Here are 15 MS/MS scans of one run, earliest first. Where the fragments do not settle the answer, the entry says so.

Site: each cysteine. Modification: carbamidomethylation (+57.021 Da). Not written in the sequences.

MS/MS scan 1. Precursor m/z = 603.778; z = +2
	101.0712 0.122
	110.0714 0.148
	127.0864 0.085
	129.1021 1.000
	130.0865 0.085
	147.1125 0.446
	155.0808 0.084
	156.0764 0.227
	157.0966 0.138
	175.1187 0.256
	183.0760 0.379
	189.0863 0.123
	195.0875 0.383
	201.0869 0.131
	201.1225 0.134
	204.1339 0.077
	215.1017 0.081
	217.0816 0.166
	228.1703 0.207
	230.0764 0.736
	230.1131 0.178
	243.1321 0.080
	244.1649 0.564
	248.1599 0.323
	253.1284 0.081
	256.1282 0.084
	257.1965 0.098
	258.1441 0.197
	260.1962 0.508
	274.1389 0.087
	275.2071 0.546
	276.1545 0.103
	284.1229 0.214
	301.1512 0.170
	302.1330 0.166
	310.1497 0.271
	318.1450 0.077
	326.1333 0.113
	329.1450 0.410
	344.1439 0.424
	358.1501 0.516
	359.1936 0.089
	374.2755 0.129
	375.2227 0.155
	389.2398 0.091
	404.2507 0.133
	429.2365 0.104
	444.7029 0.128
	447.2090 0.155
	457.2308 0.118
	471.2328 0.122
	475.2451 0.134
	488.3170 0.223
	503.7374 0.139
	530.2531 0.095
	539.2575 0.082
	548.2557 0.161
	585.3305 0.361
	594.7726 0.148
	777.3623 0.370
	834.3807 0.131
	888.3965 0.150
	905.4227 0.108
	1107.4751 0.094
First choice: VGSESDATTDPK, probability 99%
Chemical formula: C48H79N13O23
Calculated monoisotopic mass: 1205.5412 Da
Peak identities: y1 = 147.11, y2 = 244.16, y3 = 359.19, y8 = 834.38, y11 = 1107.48, b2 = 157.10, y1-NH3 = 130.09, a2 = 129.10, precursor-H2O++ = 594.77

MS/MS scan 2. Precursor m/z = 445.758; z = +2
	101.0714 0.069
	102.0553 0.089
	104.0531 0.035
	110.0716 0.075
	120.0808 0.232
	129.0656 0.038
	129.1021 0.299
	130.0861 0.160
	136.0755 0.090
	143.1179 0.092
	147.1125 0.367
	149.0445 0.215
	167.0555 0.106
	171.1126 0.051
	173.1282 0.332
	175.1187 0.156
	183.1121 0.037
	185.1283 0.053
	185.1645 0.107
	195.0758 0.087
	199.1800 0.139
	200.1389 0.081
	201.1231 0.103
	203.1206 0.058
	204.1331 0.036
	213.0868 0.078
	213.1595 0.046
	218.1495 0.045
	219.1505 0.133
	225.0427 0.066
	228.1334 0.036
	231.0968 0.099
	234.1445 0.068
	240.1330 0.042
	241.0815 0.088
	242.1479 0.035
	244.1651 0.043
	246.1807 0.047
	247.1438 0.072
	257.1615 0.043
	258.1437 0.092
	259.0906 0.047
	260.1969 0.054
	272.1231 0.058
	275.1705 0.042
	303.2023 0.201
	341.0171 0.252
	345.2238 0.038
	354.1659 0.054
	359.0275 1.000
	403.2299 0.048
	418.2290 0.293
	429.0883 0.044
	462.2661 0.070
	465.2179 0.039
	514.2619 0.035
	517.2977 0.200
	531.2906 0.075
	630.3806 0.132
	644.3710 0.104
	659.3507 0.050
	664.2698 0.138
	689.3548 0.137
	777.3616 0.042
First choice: VFLQAQGK, probability 95%
Chemical formula: C41H67N11O11
Calculated monoisotopic mass: 889.5022 Da
Peak identities: y1 = 147.11, y2 = 204.13, y4 = 403.23, y5 = 531.29, y6 = 644.37, b2 = 247.14, y1-H2O = 129.10, y1-NH3 = 130.09, y5-NH3 = 514.26, a2 = 219.15, immonium Q = 101.07, immonium F = 120.08

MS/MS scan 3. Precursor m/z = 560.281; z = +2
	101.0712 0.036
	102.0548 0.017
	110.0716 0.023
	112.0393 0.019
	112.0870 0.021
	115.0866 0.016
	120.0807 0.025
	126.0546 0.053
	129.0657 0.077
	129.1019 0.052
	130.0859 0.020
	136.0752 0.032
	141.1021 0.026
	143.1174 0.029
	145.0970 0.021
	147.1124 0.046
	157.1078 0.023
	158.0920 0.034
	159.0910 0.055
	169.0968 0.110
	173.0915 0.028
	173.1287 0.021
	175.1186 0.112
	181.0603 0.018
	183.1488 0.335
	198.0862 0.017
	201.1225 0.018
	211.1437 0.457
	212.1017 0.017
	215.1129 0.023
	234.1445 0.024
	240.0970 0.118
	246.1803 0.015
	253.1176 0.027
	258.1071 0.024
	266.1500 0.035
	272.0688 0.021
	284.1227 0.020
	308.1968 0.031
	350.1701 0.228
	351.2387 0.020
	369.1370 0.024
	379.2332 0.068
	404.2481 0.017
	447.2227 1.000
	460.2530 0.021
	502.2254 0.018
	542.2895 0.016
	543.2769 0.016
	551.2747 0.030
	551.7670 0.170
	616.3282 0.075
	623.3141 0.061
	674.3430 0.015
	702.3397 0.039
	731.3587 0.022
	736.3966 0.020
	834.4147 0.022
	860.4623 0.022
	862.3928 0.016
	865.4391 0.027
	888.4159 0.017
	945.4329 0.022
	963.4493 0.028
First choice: RESESLWGR, probability 90%
Chemical formula: C47H74N16O16
Calculated monoisotopic mass: 1118.5469 Da
Peak identities: y1 = 175.12, y7 = 834.41, y8 = 963.45, b4 = 502.23, b6 = 702.34, b7 = 888.42, b8 = 945.43, y1-H2O = 157.11, y1-NH3 = 158.09, y2-NH3 = 215.11, a6 = 674.34, precursor-H2O++ = 551.27, precursor-NH3++ = 551.77, immonium E = 102.05, immonium R-NH3 = 112.09, immonium W = 159.09

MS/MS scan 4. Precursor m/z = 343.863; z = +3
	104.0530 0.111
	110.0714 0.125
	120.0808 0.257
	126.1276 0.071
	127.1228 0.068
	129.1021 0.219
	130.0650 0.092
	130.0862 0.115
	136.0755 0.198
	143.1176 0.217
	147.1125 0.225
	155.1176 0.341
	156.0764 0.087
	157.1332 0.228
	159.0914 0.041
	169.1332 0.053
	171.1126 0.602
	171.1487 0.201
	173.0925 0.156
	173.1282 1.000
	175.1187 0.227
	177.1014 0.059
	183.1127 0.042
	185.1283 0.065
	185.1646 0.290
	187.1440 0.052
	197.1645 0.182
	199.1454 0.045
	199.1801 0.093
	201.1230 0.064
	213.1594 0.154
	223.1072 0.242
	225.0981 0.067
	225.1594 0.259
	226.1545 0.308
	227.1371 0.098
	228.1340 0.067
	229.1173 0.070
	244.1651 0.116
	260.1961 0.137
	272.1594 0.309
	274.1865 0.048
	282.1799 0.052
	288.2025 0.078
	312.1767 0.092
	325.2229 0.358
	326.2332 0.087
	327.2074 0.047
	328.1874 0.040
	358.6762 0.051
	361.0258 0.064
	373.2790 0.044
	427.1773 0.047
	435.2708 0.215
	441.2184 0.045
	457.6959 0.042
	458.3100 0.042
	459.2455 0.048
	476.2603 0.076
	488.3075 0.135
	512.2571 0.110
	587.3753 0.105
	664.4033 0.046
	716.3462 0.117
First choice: LDHYQILK, probability 70%
Peak identities: y1 = 147.11, y2 = 260.20, y3 = 373.28, y3++ = 187.14, y5 = 664.40, b2 = 229.12, y1-H2O = 129.10, y1-NH3 = 130.09, a2 = 201.12, immonium H = 110.07, immonium Y = 136.08

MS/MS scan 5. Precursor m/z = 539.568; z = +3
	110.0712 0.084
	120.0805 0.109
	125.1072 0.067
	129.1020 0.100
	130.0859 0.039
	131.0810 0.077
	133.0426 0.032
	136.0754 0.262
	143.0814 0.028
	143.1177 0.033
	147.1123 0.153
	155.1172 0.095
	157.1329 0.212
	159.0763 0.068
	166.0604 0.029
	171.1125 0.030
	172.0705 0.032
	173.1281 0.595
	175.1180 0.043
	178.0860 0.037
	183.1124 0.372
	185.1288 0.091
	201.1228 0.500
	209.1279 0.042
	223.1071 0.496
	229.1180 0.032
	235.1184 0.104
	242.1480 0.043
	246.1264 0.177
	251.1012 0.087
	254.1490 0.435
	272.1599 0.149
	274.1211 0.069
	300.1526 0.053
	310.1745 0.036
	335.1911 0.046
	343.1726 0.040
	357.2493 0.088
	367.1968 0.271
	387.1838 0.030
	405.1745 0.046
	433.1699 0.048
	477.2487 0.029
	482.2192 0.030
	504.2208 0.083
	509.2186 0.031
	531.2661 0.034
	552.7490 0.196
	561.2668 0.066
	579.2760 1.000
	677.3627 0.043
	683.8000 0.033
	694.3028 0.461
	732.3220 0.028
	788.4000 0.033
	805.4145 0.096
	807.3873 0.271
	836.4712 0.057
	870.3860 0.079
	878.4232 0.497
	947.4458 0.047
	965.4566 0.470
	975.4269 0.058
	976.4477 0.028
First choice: SYFDPHEAYGDSTK, probability 90%
Chemical formula: C72H97N17O26
Calculated monoisotopic mass: 1615.6791 Da
Peak identities: y1 = 147.11, y3 = 335.19, y8 = 870.39, y9++ = 504.22, y10++ = 552.75, y12++ = 683.80, b2 = 251.10, y1-H2O = 129.10, y1-NH3 = 130.09, a2 = 223.11, immonium H = 110.07, immonium F = 120.08, immonium Y = 136.08
Probably co-isolated: LSAIDPDGYK [z=2] - b2 = 201.12, b3 = 272.16, y2 = 310.17, y3 = 367.20, y4 = 482.22, y5 = 579.28, y6 = 694.30, y7 = 807.39, y8 = 878.42, y9 = 965.46

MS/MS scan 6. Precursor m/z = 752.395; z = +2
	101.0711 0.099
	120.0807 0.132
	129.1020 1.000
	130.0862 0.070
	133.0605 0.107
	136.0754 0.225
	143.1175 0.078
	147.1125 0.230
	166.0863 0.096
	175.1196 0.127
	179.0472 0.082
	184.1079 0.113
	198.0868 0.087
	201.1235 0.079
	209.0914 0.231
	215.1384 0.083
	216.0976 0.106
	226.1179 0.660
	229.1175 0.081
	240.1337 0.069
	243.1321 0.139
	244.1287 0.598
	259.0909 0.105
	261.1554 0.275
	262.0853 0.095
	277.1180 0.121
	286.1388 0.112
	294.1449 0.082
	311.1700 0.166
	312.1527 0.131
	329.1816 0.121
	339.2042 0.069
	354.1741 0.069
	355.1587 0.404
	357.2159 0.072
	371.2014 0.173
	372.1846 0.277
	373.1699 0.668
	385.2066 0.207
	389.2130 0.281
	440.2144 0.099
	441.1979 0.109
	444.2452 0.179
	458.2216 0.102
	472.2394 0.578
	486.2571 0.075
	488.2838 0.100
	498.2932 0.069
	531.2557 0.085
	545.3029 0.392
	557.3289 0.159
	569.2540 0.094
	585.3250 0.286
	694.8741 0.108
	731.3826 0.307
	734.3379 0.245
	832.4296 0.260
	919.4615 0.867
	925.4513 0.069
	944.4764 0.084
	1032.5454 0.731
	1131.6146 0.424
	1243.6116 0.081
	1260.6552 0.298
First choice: DKEVISTWGVQNK, probability 99%
Chemical formula: C66H106N18O22
Calculated monoisotopic mass: 1502.7729 Da
Peak identities: y1 = 147.11, y2 = 261.16, y3 = 389.21, y4 = 488.28, y5 = 545.30, y6 = 731.38, y7 = 832.43, y8 = 919.46, y9 = 1032.55, y10 = 1131.61, y11 = 1260.66, y12++ = 694.87, b2 = 244.13, b3 = 373.17, b4 = 472.24, b5 = 585.33, y1-H2O = 129.10, y1-NH3 = 130.09, y3-H2O = 371.20, y3-NH3 = 372.18, b2-H2O = 226.12, b3-H2O = 355.16, a4 = 444.25, a5 = 557.33, internal IS = 201.12, internal EV = 229.12, immonium Q = 101.07

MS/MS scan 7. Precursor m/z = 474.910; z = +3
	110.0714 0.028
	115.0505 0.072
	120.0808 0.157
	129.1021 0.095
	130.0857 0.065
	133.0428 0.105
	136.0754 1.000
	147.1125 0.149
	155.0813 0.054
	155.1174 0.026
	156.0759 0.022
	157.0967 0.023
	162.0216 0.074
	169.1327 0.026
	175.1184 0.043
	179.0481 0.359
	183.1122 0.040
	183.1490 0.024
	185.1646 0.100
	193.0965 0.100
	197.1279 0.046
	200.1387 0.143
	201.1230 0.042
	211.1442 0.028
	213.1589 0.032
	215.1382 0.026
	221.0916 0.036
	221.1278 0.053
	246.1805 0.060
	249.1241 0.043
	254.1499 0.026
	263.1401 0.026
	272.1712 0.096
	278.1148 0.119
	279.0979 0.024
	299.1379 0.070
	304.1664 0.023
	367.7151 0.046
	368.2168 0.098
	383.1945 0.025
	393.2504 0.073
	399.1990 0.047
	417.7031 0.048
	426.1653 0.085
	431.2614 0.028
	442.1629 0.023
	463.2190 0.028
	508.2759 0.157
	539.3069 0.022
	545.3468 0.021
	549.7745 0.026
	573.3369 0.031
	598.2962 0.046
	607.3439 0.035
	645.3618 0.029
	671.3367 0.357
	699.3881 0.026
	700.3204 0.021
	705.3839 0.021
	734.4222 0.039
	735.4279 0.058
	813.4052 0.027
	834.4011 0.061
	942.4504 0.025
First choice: NLPGVELCHVER, probability 90%
Chemical formula: C60H99N19O19S
Calculated monoisotopic mass: 1421.7085 Da
Peak identities: y1 = 175.12, y2 = 304.17, y5 = 700.32, y6 = 813.41, y7 = 942.45, y9++ = 549.77, y10++ = 598.30, y10+++ = 399.20, y7-NH3++ = 463.22, b7-H2O = 705.38, a2 = 200.14, immonium H = 110.07, immonium C(cam) = 133.04
Probably co-isolated: GGYYDFVK [z=2] - b2 = 115.05, y1 = 147.11, y2 = 246.18, b3 = 278.11, y3 = 393.25, y4 = 508.28, y5 = 671.34, y6 = 834.40

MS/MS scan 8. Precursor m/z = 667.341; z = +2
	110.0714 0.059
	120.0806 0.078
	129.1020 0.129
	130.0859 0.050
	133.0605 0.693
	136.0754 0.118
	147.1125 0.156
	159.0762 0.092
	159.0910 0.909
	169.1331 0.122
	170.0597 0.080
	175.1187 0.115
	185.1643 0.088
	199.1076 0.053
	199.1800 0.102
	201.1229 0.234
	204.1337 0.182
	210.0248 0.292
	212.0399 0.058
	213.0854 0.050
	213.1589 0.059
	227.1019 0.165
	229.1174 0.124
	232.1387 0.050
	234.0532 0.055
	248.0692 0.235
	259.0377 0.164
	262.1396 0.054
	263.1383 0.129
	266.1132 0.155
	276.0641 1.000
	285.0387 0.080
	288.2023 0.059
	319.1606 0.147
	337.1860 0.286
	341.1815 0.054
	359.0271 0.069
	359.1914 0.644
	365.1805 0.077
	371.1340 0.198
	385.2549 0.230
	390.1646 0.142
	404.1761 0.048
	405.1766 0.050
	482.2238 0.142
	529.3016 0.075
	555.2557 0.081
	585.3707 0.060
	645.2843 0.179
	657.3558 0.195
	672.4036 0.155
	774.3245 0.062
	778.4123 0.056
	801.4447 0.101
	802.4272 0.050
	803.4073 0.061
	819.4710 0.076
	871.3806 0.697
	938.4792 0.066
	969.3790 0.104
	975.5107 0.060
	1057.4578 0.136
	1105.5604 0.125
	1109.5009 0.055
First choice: VEDGNFSTVPLR, probability 90%
Chemical formula: C58H92N16O20
Calculated monoisotopic mass: 1332.6674 Da
Peak identities: y1 = 175.12, y2 = 288.20, y3 = 385.25, y5 = 585.37, y6 = 672.40, y7 = 819.47, y10 = 1105.56, b2 = 229.12, a2 = 201.12, immonium F = 120.08
Probably co-isolated: DCWPEYYDGK [z=2] - y1 = 147.11, y2 = 204.13, b2 = 276.06, y3 = 319.16, y4 = 482.22, y5 = 645.28, y6 = 774.32, y7 = 871.38, y8 = 1057.46

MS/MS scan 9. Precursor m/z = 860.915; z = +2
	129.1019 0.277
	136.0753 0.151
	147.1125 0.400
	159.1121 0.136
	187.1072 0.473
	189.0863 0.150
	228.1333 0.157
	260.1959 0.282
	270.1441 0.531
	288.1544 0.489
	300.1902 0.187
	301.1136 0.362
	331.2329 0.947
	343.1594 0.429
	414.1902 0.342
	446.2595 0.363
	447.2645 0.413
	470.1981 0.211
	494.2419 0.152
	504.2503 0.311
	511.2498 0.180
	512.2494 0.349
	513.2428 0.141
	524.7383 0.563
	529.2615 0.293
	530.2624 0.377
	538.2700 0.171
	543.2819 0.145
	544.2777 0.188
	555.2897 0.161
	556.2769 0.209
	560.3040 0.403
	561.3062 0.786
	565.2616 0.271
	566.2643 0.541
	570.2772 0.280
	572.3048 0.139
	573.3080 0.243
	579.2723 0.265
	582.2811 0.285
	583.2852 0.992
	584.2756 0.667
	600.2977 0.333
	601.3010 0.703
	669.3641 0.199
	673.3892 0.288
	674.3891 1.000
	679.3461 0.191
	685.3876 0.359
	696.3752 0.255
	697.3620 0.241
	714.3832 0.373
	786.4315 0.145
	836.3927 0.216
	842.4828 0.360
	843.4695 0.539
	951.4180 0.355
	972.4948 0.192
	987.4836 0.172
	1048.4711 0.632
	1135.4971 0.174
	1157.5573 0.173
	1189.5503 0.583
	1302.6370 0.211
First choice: TSVMLGCGETPDQVVK, probability 90%
Chemical formula: C71H121N19O26S2
Calculated monoisotopic mass: 1719.8172 Da
Peak identities: y1 = 147.11, y6 = 685.39, y7 = 786.43, y9 = 972.49, y11 = 1189.55, y12 = 1302.64, b2 = 189.09, b3 = 288.15, y1-H2O = 129.10, b3-H2O = 270.14

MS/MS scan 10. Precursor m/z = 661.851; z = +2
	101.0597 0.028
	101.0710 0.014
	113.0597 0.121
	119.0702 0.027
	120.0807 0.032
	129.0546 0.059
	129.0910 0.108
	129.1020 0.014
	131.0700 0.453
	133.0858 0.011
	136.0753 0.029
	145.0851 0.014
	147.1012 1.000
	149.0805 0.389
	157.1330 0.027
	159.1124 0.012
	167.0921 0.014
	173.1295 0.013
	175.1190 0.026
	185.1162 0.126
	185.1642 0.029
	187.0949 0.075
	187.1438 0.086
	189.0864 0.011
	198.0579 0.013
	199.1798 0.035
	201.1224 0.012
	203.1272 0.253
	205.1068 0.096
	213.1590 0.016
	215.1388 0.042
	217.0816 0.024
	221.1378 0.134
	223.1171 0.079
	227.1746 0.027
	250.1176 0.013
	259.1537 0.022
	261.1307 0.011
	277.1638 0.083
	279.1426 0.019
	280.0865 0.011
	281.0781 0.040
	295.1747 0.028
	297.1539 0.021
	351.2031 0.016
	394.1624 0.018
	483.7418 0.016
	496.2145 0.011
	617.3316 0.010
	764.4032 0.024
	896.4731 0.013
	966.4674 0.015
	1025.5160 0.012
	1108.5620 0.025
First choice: TLSDLQNLSGFK, probability 60%
Peak identities: y3 = 351.20, y10 = 1108.56, b2 = 215.14, y1-H2O = 129.10, a2 = 187.14, immonium Q = 101.07, immonium F = 120.08

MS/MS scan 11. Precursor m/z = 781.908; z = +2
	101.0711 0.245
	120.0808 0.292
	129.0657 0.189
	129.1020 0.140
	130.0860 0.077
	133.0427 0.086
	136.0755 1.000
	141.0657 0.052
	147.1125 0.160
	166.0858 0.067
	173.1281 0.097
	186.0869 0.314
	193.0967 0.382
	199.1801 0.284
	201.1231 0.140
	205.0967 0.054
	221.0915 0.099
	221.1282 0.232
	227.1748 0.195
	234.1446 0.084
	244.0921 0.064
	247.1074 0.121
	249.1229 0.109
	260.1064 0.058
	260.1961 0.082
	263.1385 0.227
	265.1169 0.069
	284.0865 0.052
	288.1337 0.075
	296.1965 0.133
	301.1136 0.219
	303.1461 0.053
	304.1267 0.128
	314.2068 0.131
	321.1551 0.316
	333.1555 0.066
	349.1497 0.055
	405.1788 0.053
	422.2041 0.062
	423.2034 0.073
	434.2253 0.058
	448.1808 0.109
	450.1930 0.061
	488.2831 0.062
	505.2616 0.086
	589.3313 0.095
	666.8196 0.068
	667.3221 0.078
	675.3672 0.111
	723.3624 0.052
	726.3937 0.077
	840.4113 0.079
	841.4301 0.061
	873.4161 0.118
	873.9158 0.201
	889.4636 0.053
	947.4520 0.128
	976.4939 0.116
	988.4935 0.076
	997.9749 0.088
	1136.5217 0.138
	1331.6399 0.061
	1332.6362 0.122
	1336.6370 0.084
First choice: LLSLCSDVGLAAESK, probability 99%
Chemical formula: C66H115N17O24S
Calculated monoisotopic mass: 1561.8022 Da
Peak identities: y1 = 147.11, y2 = 234.14, y4 = 434.23, y5 = 505.26, y7 = 675.37, y9 = 889.46, y10 = 976.49, y11 = 1136.52, y13 = 1336.64, b2 = 227.17, b3 = 314.21, y1-H2O = 129.10, y1-NH3 = 130.09, b3-H2O = 296.20, a2 = 199.18, immonium C(cam) = 133.04
Probably co-isolated: GAGYTFGQDISEQFNHTNNLK [z=3] - b2 = 129.07, b3 = 186.09, y2 = 260.20, b4 = 349.15, y4 = 488.28, y5 = 589.33, y6 = 726.39, y11 = 1331.64

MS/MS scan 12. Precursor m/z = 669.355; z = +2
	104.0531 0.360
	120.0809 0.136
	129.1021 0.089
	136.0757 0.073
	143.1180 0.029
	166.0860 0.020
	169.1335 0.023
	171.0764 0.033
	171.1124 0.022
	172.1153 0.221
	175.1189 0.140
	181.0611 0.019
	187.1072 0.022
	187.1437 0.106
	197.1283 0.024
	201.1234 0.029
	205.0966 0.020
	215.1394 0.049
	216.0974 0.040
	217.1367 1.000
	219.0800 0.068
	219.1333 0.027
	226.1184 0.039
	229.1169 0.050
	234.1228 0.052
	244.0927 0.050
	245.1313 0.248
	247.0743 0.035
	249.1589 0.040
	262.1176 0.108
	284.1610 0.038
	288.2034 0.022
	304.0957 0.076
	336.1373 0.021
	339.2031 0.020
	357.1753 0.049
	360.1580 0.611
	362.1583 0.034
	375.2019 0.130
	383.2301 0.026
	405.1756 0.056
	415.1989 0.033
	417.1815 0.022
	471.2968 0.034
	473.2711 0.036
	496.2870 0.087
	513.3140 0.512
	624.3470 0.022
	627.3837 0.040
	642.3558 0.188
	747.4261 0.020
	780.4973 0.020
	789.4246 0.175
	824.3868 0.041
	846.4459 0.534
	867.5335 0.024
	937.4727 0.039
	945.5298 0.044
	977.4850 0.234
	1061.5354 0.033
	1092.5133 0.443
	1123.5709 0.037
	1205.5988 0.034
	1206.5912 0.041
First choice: TLSVISQFESAR, probability 90%
Chemical formula: C58H96N16O20
Calculated monoisotopic mass: 1336.6987 Da
Peak identities: y1 = 175.12, y7 = 824.39, y8 = 937.47, y10 = 1123.57, b2 = 215.14, b2-H2O = 197.13, b3-H2O = 284.16, b4-H2O = 383.23, a2 = 187.14, immonium F = 120.08

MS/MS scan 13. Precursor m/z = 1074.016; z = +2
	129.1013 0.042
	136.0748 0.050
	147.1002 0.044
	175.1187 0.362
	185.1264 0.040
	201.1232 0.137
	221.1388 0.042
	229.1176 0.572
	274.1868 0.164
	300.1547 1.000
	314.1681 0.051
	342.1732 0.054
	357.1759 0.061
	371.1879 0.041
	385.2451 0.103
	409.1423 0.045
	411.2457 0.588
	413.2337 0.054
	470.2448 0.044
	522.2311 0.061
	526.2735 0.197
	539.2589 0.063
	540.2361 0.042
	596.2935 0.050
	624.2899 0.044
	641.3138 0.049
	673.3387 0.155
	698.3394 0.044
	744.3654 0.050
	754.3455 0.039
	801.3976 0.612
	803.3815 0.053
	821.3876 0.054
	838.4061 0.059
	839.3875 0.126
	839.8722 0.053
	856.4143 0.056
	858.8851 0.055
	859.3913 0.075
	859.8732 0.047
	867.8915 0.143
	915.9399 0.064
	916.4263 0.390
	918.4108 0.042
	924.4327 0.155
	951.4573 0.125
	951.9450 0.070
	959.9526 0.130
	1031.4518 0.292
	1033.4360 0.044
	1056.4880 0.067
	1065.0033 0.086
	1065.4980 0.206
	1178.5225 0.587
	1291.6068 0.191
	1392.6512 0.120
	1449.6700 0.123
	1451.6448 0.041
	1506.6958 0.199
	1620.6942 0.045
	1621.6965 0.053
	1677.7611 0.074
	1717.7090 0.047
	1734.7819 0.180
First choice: VEALGGNGGTIFDDGAFDHVR, probability 99%
Chemical formula: C93H139N27O32
Calculated monoisotopic mass: 2146.0079 Da
Peak identities: y1 = 175.12, y2 = 274.19, y3 = 411.25, y4 = 526.27, y5 = 673.34, y7 = 801.40, y8 = 916.43, y9 = 1031.45, y10 = 1178.52, y11 = 1291.61, y12 = 1392.65, y13 = 1449.67, y14 = 1506.70, y16 = 1677.76, y16++ = 839.39, y17 = 1734.78, y17++ = 867.89, y18++ = 924.43, y19++ = 959.95, b2 = 229.12, b3 = 300.15, b4 = 413.23, b8 = 698.34, b10 = 856.41, y17-H2O++ = 858.89, b7-NH3 = 624.29, b10-H2O = 838.41, a2 = 201.12, a4 = 385.25, precursor-H2O++ = 1065.00, precursor-NH3++ = 1065.50, internal AL = 185.13, internal EAL = 314.17, y17-H2O++ isotope = 859.39

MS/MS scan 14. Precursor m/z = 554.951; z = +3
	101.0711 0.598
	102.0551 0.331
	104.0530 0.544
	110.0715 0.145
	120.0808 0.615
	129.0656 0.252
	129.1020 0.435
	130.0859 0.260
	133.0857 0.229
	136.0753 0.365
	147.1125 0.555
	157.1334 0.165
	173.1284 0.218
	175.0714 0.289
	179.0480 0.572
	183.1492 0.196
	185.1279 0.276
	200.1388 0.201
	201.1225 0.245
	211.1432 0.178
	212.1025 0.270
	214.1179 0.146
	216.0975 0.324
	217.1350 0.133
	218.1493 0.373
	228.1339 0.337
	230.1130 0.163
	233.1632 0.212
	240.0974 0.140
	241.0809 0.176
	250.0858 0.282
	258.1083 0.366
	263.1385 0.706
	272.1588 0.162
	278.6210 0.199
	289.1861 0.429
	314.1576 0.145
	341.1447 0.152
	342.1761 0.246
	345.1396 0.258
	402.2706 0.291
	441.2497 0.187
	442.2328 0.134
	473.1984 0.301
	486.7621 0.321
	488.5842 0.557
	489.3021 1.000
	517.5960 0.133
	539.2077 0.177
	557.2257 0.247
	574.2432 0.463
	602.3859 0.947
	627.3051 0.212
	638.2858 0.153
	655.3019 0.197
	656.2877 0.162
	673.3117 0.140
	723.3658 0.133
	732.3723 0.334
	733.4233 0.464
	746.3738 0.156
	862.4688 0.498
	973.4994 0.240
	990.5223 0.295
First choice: TNEQTVQEMLSLAAK, probability 99%
Chemical formula: C69H119N19O26S
Calculated monoisotopic mass: 1661.8294 Da
Peak identities: y1 = 147.11, y2 = 218.15, y3 = 289.19, y4 = 402.27, y5 = 489.30, y6 = 602.39, y7 = 733.42, y8 = 862.47, y9 = 990.52, b2 = 216.10, b3 = 345.14, b4 = 473.20, b5 = 574.24, b6 = 673.31, y1-H2O = 129.10, y1-NH3 = 130.09, y2-H2O = 200.14, y2-NH3 = 201.12, y3-NH3 = 272.16, y9-NH3 = 973.50, y9-H2O++ = 486.76, b6-H2O = 655.30, b6-NH3 = 656.29, internal LA-CO = 157.13, internal LA = 185.13, internal QT-H2O = 212.10, internal VQ = 228.13, internal QT = 230.11, internal EQ-H2O = 240.10, internal EQ = 258.11, immonium Q = 101.07, immonium E = 102.06, immonium M = 104.05

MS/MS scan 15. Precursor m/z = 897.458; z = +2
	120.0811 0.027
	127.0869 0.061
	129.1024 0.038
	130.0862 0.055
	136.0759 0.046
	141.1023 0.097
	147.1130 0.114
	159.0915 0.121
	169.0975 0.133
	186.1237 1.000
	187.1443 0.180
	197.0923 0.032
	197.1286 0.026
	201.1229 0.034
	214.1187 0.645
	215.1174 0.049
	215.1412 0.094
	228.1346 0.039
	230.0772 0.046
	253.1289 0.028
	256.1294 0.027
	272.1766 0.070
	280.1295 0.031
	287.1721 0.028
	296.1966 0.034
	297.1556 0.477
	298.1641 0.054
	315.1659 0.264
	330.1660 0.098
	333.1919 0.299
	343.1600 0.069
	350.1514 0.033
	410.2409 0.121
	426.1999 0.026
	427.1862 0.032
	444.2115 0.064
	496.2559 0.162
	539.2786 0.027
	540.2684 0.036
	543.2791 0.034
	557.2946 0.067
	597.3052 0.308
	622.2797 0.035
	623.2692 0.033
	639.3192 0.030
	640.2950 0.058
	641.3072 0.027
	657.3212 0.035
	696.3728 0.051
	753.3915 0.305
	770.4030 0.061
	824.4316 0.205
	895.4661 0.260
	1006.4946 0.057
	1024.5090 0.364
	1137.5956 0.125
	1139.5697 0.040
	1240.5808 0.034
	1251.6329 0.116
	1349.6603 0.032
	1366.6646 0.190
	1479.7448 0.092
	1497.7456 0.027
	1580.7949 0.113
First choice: NVTLDNLEAAGVTYWK, probability 99%
Chemical formula: C81H124N20O26
Calculated monoisotopic mass: 1792.8996 Da
Peak identities: y1 = 147.11, y2 = 333.19, y3 = 496.26, y4 = 597.31, y5 = 696.37, y6 = 753.39, y7 = 824.43, y8 = 895.47, y9 = 1024.51, y10 = 1137.60, y11 = 1251.63, y12 = 1366.66, y13 = 1479.74, y14 = 1580.79, b2 = 214.12, b3 = 315.17, b5 = 543.28, b6 = 657.32, b7 = 770.40, y1-H2O = 129.10, y1-NH3 = 130.09, y9-H2O = 1006.49, b2-NH3 = 197.09, b3-H2O = 297.16, b4-H2O = 410.24, b6-NH3 = 640.30, a2 = 186.12, a3 = 287.17, internal TL-CO = 187.14, internal TL-H2O = 197.13, internal VT = 201.12, internal TL = 215.14, internal NL = 228.13, internal DN = 230.08, internal TLD = 330.17, internal LDN = 343.16, internal YW = 350.15, internal TLDN = 444.21, immonium Y = 136.08, immonium W = 159.09

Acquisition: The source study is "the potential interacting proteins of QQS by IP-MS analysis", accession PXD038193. Sample: Arabidopsis thaliana. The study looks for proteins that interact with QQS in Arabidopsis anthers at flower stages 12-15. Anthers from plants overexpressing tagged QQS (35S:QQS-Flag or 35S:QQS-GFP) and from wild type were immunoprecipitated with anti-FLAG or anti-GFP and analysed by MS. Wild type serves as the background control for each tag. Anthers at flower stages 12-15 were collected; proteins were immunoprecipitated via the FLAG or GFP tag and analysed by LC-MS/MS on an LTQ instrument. The sample: material: anthers; time: flower stage 12-15; genotype: QQS overexpression (35S:QQS-GFP); extract: anti-GFP immunoprecipitation. Protein cleavage by trypsin. These are HCD spectra acquired on LTQ.